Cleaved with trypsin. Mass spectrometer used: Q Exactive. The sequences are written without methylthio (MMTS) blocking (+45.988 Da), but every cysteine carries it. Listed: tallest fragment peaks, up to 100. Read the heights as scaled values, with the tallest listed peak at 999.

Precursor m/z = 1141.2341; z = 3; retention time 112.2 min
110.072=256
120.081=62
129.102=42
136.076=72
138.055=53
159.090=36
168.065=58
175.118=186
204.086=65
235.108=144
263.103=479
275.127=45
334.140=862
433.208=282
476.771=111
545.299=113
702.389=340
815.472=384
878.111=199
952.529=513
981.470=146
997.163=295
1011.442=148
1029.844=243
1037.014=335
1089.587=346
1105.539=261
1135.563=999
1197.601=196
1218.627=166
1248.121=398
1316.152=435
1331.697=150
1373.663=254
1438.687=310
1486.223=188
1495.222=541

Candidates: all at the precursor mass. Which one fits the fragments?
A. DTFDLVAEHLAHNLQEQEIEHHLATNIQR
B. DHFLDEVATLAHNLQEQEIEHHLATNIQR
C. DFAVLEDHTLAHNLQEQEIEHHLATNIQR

Choose C, DFAVLEDHTLAHNLQEQEIEHHLATNIQR.

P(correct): 99%
Assignments: 110.072 Imm-H, 120.081 Imm-F, 175.118 y1, 235.108 a2, 263.103 b2, 334.140 b3, 433.208 b4, 476.771 y8++, 545.299 y9++, 702.389 y6, 815.472 y7, 952.529 y8, 981.470 b17++, 1037.014 y17++, 1089.587 y9, 1105.539 y18++, 1135.563 precursor-NH3+++, 1197.601 y20++, 1218.627 y10, 1248.121 y21++, 1331.697 y11, 1438.687 y24++, 1486.223 y25-H2O++, 1495.222 y25++